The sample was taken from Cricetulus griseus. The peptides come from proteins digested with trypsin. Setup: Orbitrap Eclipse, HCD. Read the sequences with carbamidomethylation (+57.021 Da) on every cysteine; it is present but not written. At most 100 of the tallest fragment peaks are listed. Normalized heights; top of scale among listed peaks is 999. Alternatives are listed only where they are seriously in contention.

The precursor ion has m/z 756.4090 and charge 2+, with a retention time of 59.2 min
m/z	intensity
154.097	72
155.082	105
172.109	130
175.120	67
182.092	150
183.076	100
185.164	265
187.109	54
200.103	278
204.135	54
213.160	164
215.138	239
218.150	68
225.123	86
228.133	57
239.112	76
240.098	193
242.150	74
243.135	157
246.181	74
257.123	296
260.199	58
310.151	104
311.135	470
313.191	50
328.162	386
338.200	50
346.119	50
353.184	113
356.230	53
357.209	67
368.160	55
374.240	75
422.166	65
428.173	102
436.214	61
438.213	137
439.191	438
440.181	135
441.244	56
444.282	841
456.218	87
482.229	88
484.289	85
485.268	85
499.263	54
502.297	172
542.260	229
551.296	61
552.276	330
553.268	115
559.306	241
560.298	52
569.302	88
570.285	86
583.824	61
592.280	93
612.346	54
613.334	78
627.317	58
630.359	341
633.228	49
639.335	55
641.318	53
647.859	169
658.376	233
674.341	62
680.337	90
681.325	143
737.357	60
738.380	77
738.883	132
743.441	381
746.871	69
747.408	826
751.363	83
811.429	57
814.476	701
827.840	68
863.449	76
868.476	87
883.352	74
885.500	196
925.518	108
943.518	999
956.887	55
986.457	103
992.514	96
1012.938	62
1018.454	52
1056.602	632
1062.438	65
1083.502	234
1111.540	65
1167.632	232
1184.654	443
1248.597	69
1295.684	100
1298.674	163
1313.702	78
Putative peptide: QAQQLEALQQQVK
Estimated confidence: confident, 99%
Mass error: -4.6 ppm | Explained intensity: 61% | Bond coverage: 10 of 12 | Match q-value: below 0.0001 | Neutral mass: 1510.803 Da | Residues whose order the peaks leave open: Q1-A2, V12-K13
What each peak is:
- a2, 172.109
- b2-H2O, 182.092
- b2-NH3, 183.076
- b2, 200.103
- internal-LE-CO, 215.138
- internal-LE-H2O, 225.123
- internal-QV, 228.133
- internal-QL, 242.150
- internal-LE, 243.135
- y2, 246.181
- internal-QQ, 257.123
- b3-H2O, 310.151
- b3-NH3, 311.135
- b3, 328.162
- y3-H2O, 356.230
- y3-NH3, 357.209
- y3, 374.240
- b4-H2O, 438.213
- b4-NH3, 439.191
- internal-AQQL, 441.244
- b4, 456.218
- y4-H2O, 484.289
- y4-NH3, 485.268
- y4, 502.297
- b5-H2O, 551.296
- b5-NH3, 552.276
- b5, 569.302
- y10-H2O++, 583.824
- y5-NH3, 613.334
- y5, 630.359
- y11-H2O++, 647.859
- b6-H2O, 680.337
- b6-NH3, 681.325
- y6, 743.441
- p-H2O++, 747.408
- y7, 814.476
- y8, 943.518
- b9-H2O, 992.514
- y9, 1056.602
- y10-NH3, 1167.632
- y10, 1184.654
- y11-NH3, 1295.684
Apparently also in the isolation window: VLNGNQQVVDPSLK [z=2] - b2 213.160, y2 260.199, y4 444.282, y5 559.306, y6 658.376, y8 885.500, y12 1298.674